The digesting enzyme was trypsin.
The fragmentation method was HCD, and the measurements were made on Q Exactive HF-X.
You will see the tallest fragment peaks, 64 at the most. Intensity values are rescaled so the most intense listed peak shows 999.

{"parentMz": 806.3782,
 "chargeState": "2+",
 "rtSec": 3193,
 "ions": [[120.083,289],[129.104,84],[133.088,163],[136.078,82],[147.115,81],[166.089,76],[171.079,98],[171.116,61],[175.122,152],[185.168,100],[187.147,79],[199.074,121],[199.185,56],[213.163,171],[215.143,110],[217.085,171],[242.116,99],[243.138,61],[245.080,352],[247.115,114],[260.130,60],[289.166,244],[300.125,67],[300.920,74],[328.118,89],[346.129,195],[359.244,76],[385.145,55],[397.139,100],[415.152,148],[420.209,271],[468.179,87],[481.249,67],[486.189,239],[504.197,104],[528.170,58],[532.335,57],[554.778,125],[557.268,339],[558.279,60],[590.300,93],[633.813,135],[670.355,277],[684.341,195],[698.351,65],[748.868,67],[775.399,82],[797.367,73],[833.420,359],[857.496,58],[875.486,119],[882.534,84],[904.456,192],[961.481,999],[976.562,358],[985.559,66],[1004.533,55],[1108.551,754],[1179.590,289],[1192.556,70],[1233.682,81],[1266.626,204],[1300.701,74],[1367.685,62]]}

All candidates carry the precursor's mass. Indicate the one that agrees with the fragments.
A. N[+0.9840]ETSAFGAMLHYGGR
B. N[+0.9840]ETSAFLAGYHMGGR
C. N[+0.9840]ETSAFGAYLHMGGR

Answer: C (N[+0.9840]ETSAFGAYLHMGGR). How many b and y ions match? 15 for A, 15 for B and 18 for C.

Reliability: 99%
Peaks accounted for: {"y1 +R": 175.122, "y3 +GG": 289.166, "y4 +M": 420.209, "y5 +H": 557.268, "y6 +L": 670.355, "y7 +Y": 833.420, "y8 +A": 904.456, "y9 +G": 961.481, "y9++": 481.249, "y10 +F": 1108.551, "y10++": 554.778, "y11 +A": 1179.590, "y11++": 590.300, "y12 +S": 1266.626, "y12++": 633.813, "y13++ +T": 684.341, "y14++ +E": 748.868, "b2 +N[+0.9840]E": 245.080, "b3 +T": 346.129, "b5 +SA": 504.197, "b3-H2O": 328.118, "b4-H2O": 415.152, "b5-H2O": 486.189, "a2": 217.085, "parent-H2O++": 797.367, "internal-TSA-H2O": 242.116, "internal-TSA": 260.130, "imm(F)": 120.083, "imm(Y)": 136.078}